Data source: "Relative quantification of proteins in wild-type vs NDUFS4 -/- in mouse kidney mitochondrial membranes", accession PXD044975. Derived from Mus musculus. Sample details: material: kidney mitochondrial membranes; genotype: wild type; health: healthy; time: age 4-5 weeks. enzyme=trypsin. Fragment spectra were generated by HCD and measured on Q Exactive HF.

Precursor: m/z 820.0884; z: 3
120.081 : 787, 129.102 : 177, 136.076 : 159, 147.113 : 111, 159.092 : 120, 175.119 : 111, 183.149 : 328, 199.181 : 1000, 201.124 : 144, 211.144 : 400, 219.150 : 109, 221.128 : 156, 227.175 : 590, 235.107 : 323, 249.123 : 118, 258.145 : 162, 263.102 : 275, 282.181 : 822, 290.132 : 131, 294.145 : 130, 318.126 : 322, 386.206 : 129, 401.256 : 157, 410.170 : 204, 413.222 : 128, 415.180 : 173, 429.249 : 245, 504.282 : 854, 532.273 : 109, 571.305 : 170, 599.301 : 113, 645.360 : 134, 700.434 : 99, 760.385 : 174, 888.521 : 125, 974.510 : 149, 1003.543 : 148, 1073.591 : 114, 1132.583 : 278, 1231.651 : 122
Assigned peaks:
147.113 → y1
532.273 → y4
645.360 → y5
760.385 → y6
974.510 → y8
1073.591 → y9
227.175 → b2
129.102 → y1-H2O
258.145 → y2-NH3
386.206 → y3-H2O
199.181 → a2
120.081 → imm(F)
Proposed peptide: ILFTGN(+0.98)MEHLEVVTLDIQEQK
Certainty: likely
Measured neutral mass: 2457.243 Da